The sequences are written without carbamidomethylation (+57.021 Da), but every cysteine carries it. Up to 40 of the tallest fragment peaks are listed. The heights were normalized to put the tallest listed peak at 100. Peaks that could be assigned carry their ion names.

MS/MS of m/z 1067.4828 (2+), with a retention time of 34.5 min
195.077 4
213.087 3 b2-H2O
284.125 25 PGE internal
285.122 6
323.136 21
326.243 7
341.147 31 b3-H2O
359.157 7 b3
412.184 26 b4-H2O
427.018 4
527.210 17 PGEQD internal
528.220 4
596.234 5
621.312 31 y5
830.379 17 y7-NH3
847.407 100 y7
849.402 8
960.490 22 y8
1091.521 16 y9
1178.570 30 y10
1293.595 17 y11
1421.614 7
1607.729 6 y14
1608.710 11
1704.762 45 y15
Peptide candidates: {"ETQAPGEQDSMLPEGFQNR": 0.99}
Monoisotopic mass: 2132.9433 Da
Error: +3.6 ppm
Bonds covered: 9 of 18
From protein: Inactive rhomboid protein 2 (RHBDF2, Q6PJF5)
Species: Homo sapiens
Precursor neutral mass: 2132.951 Da

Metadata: Source species: Homo sapiens. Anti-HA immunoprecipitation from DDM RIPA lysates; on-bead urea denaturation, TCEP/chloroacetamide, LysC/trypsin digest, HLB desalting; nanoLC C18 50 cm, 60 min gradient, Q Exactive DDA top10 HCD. Conditions of this sample: material: cells (anti-HA immunoprecipitate); genotype: HA-iRhom2 wild type; treatment: KRAS G12V expression; medium: DMEM high glucose with 10% FBS; extract: anti-HA pull-down, on-bead tryptic digest. Cleavage enzyme: trypsin. How were the spectra acquired? On Q Exactive, using HCD.